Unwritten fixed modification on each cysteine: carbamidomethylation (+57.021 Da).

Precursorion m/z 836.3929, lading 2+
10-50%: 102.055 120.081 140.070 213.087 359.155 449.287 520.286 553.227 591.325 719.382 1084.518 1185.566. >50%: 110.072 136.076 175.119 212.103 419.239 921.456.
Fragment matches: 102.055 = E immonium, 120.081 = F immonium, 136.076 = Y immonium, 175.119 = y1, 212.103 = b2-H2O, 213.087 = b2-NH3, 359.155 = b3, 419.239 = y3, 520.286 = y4, 591.325 = y5, 719.382 = y6, 921.456 = y7, 1084.518 = y8, 1185.566 = y9
Candidates, best first:
* QTEQTYW[Oxidation]QATPFR [highly likely, 90%]
PTMs: oxidation on W7; Formula: C75H106N20O24; Error: +1.4 ppm; Explained intensity: 77%; Bond coverage: 9 of 12; Observed mass: 1670.771 Da

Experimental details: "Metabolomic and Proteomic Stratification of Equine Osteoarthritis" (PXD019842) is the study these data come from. Sample species: Equus caballus. Experimental condition: material: synovial fluid; extract: ProteoMiner depleted. Digestion of the proteins employed trypsin. Instrument of acquisition: Q Exactive.